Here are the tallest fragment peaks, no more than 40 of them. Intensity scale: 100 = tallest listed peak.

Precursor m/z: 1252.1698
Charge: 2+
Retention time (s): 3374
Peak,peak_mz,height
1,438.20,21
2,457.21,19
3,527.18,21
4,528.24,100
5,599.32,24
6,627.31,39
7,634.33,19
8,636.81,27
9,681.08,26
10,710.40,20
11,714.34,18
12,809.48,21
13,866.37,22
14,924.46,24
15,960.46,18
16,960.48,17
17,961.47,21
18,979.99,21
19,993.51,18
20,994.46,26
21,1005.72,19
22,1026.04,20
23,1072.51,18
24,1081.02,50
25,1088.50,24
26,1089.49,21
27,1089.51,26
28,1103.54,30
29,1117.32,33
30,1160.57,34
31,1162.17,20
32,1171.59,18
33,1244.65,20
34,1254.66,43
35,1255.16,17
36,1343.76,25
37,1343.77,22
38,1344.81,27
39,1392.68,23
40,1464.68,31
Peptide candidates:
1) EVVEAVSVM(ox)EAPPMIVVGLVGYAK (good)
Chemical formula: C113H187N25O34S2
Precursor mass error: +5.5 ppm
Intensity explained: 35%
From protein: 60S large subunit ribosomal protein uL3 (A0A7L5NVJ1)
Measured neutral mass: 2502.325 Da
Order not shown by the fragments: E1-V3, V8-M9, P12-V20, G21-K24
Ions assigned: 438.20 (y4) | 457.21 (b4) | 528.24 (b5) | 599.32 (a6) | 627.31 (b6) | 714.34 (b7) | 960.46 (b9) | 1072.51 (b10-NH3) | 1088.50 (y21++) | 1089.51 (b10) | 1160.57 (b11) | 1343.76 (y13)

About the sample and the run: Sample origin: Euglena gracilis. Sample details: strain: NIES-48; material: cells; treatment: aerobic; medium: nitrogen-free modified Cramer-Myers medium pH 3.5; extract: K-epsilon-GG ubiquitin remnant peptide enrichment; method: timsTOF HT, 60 min gradient, DDA. enzyme=trypsin. Fragment tolerance: 0.5 m/z.